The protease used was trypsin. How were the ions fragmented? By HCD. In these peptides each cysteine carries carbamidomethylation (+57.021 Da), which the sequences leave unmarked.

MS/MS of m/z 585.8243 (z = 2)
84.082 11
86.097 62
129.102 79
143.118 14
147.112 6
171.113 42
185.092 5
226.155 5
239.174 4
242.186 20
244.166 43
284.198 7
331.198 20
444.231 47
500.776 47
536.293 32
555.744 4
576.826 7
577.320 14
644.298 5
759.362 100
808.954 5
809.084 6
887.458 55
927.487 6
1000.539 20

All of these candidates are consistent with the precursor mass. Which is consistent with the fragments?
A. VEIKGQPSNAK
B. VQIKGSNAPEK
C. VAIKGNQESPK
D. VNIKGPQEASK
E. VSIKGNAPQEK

Answer: C (VAIKGNQESPK). The number of matched b and y ions is 2 for A, 2 for B, 12 for C, 2 for D and 2 for E.

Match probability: 99%
Annotation: 147.112 -> y_1 +K; 244.166 -> y_2 +P; 331.198 -> y_3 +S; 759.362 -> y_7; 887.458 -> y_8 +K; 444.231 -> y_8++; 1000.539 -> y_9 +I; 500.776 -> y_9++; 536.293 -> y_10++ +A; 171.113 -> b_2 +VA; 284.198 -> b_3 +I; 927.487 -> b_9; 129.102 -> y_1-H2O; 226.155 -> b_5-H2O++; 143.118 -> a_2; 576.826 -> precursor-H2O++; 577.320 -> precursor-NH3++; 185.092 -> internal-SP; 242.186 -> internal-IK; 84.082 -> imm. K-NH3; 86.097 -> imm. L/I